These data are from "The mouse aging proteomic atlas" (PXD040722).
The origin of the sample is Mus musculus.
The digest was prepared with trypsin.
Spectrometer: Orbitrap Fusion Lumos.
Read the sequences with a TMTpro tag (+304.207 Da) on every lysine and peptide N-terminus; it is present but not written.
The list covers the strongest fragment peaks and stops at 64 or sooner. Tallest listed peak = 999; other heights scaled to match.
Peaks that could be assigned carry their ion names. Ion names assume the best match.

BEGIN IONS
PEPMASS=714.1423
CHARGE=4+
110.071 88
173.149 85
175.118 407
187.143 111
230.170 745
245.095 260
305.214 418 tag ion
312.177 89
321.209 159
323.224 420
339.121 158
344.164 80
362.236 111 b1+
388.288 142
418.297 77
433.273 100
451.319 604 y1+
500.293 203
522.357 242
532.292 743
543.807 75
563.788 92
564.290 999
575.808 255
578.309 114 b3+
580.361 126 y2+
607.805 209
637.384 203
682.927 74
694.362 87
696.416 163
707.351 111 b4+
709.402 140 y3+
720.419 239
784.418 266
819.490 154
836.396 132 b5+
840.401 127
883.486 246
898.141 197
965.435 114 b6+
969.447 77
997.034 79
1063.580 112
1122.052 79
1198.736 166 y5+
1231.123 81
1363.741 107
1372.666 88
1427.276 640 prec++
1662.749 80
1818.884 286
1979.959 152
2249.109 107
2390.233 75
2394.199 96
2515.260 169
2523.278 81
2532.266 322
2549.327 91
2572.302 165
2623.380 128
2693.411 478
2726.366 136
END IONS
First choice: GSEEEEKEEGKEEK
Probability correct: 90%
Mods: only the fixed ones
Bonds covered: 9 of 13
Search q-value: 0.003
Neutral mass: 2852.540 Da